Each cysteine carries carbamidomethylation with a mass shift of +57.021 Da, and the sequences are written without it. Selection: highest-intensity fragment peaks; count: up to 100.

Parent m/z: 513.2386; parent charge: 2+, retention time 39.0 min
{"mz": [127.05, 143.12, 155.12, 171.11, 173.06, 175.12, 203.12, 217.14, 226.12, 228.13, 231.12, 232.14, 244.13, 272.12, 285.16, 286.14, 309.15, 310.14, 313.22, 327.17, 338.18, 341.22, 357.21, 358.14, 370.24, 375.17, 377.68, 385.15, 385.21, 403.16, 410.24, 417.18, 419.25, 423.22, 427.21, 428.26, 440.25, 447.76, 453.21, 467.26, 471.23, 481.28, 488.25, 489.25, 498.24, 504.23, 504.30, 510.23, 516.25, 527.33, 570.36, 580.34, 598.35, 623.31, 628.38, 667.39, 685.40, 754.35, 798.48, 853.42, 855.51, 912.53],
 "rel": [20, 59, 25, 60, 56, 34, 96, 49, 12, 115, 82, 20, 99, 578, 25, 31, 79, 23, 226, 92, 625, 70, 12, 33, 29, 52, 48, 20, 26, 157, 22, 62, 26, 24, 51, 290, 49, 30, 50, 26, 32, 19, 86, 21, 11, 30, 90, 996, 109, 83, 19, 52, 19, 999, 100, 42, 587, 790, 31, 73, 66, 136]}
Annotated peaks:
175.12 y1 +R
338.18 y2 +Y
453.21 y3 +D
510.23 y4 +G
623.31 y5 +L
754.35 y6 +M
377.68 y6++
853.42 y7 +V
427.21 y7++
173.06 b2 +GD
272.12 b3 +V
403.16 b4 +M
516.25 b5 +L
385.15 b4-H2O
498.24 b5-H2O
244.13 a3
375.17 a4
488.25 a5
504.23 precursor-H2O++
143.12 int. LG-CO
171.11 int. LG
203.12 int. VM-CO
231.12 int. VM
286.14 int. LGD
417.18 int. MLGD
Best hit: GDVMLGDYR, 99%
Modifications: none | Formula: C43H68N12O15S | Protein: Tyrosine-protein kinase CSK (CSK, P41240) | Species: Homo sapiens | Measured neutral mass: 1024.463 Da | Residues the ladder does not order: G1-D2

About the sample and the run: The sample was sourced from Homo sapiens. Fragmentation | HCD.